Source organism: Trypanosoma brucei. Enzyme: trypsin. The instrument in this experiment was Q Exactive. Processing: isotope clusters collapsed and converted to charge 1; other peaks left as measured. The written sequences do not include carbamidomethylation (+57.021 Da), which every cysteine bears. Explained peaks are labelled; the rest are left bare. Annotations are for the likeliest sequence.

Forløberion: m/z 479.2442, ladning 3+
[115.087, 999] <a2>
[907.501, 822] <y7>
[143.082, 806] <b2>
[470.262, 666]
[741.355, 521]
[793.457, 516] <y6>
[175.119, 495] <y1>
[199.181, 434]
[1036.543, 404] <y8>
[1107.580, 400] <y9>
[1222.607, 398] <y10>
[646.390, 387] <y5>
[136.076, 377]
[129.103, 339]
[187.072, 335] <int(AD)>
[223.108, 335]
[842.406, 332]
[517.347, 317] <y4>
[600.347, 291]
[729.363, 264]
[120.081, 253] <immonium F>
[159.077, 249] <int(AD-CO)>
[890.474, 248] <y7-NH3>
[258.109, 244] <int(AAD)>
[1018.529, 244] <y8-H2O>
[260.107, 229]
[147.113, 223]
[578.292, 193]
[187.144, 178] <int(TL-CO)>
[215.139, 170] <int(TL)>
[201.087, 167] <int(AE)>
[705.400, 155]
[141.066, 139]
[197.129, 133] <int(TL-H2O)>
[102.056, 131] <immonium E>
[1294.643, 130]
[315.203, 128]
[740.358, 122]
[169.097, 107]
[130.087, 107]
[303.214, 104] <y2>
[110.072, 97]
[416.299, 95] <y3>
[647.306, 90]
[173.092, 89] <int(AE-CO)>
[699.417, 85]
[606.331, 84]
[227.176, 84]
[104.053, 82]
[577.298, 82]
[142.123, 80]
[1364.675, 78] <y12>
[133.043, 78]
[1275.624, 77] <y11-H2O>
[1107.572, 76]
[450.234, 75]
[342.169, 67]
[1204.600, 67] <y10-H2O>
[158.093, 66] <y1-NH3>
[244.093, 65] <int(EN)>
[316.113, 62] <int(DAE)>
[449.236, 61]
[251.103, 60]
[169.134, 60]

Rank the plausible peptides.
AAADAENFETLKR (almost certain, 99%)

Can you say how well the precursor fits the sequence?
That is an error of +0.3 ppm, since the calculated m/z is 479.2440.